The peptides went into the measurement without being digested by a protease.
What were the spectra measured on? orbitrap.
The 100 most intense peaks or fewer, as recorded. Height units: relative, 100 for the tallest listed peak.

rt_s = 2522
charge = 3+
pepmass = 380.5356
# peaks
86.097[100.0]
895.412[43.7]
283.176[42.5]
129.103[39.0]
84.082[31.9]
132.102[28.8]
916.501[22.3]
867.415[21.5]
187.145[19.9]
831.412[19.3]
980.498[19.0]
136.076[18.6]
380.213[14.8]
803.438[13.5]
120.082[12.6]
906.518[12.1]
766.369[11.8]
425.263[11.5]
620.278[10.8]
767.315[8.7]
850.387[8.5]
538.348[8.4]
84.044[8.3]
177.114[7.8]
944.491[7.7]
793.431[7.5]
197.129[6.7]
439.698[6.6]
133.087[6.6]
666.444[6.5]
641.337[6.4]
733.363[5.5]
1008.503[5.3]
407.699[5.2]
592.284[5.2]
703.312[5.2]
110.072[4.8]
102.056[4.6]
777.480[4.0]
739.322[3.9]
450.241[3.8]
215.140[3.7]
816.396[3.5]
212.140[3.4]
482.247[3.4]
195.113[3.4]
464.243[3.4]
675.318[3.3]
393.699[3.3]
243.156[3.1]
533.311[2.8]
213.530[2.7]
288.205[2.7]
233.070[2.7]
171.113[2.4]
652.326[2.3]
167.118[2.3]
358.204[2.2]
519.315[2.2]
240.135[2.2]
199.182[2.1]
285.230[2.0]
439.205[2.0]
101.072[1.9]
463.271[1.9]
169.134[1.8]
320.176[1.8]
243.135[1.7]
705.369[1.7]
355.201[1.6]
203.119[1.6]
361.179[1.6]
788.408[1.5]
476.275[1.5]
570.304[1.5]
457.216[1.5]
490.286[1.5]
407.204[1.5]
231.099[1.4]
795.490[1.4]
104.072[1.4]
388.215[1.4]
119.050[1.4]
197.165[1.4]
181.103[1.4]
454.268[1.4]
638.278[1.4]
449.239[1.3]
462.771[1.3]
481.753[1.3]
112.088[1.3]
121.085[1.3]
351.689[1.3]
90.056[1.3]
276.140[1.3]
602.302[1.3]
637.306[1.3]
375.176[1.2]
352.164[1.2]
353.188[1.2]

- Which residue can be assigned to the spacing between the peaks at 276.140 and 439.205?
  They sit 163.065 apart, and that matches tyrosine (Y) (residue mass 163.063).

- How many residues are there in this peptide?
  The peptide is 9 residues long.

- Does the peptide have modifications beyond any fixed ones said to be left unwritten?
  Yes, it carries oxidation on M2.

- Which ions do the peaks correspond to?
  - y(1), 132.102
- b(2), 276.140
- b(3), 439.205
- b(5), 652.326
- b(6), 766.369
- b(7), 895.412
- b(8), 1008.503
- b(2)-CH4SO, 212.140
- b(6)-NH3(2+), 375.176
- b(7)-CH4SO, 831.412
- b(7)-NH3(2+), 439.698
- a(7), 867.415
- a(8), 980.498
- parent(2+), 570.304
- internal-GRNE, 457.216
- immonium E-H2O, 84.044
- immonium K-NH3, 84.082
- immonium L/I, 86.097
- immonium E, 102.056
- immonium R-NH3, 112.088
- immonium Y, 136.076

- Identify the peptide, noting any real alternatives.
  KM(ox)YGRNELI
Confidence: 0.98

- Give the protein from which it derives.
  Transcriptional enhancer factor TEF-3 (TEAD4, Q15561), residues 73 to 81 (not unique: other genes encoding it, 3).

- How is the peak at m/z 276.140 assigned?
  The annotation at m/z 276.140 is b(2), which stands for the first 2 residues (KM), charge 1+.

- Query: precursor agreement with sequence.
  From the calculated m/z, 380.5341, an error of +3.9 ppm follows.